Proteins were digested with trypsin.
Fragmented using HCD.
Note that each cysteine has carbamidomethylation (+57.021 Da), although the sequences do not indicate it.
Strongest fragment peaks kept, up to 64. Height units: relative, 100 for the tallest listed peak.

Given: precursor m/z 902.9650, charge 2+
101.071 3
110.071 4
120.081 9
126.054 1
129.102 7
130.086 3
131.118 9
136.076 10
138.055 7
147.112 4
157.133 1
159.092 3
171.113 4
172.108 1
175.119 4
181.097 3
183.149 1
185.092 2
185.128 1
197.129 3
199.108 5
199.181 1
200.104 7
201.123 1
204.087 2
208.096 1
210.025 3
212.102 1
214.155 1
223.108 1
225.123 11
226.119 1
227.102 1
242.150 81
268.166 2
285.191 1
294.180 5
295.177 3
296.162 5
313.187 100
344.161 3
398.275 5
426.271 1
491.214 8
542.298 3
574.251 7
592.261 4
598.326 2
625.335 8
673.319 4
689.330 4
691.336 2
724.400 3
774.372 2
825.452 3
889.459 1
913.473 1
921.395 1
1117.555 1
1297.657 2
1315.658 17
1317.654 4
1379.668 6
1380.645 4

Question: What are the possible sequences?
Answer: IQAIPTYETVM(ox)TFFK
Certainty: 99%

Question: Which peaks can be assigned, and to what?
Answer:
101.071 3 Q immonium
110.071 4 unassigned
120.081 9 F immonium
126.054 1 unassigned
129.102 7 y1-H2O
130.086 3 y1-NH3
131.118 9 unassigned
136.076 10 Y immonium
138.055 7 unassigned
147.112 4 y1
157.133 1 internal AI-CO
159.092 3 unassigned
171.113 4 internal PT-CO
172.108 1 internal QA-CO
175.119 4 unassigned
181.097 3 internal PT-H2O
183.149 1 unassigned
185.092 2 unassigned
185.128 1 internal AI
197.129 3 unassigned
199.108 5 internal PT
199.181 1 unassigned
200.104 7 internal QA
201.123 1 internal TV
204.087 2 unassigned
208.096 1 unassigned
210.025 3 unassigned
212.102 1 unassigned
214.155 1 a2
223.108 1 unassigned
225.123 11 b2-NH3
226.119 1 unassigned
227.102 1 unassigned
242.150 81 b2
268.166 2 unassigned
285.191 1 a3
294.180 5 y2
295.177 3 b3-H2O
296.162 5 b3-NH3
313.187 100 b3
344.161 3 unassigned
398.275 5 a4
426.271 1 b4
491.214 8 internal PTYE
542.298 3 y4
574.251 7 unassigned
592.261 4 internal PTYET
598.326 2 unassigned
625.335 8 y5-CH4SO
673.319 4 unassigned
689.330 4 y5
691.336 2 unassigned
724.400 3 y6-CH4SO
774.372 2 unassigned
825.452 3 y7-CH4SO
889.459 1 y7
913.473 1 unassigned
921.395 1 unassigned
1117.555 1 y9-CH4SO
1297.657 2 unassigned
1315.658 17 y11-CH4SO
1317.654 4 unassigned
1379.668 6 y11
1380.645 4 unassigned

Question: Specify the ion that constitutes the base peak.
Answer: Assignment for m/z 313.187: b3, i.e. the first 3 residues (IQA), charge 1+.

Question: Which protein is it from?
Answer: BTB/POZ domain-containing protein 16 (BTBD16, Q32M84), residues 289 to 303.

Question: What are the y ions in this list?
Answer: y1, y2, y4, y5, y7 and y11.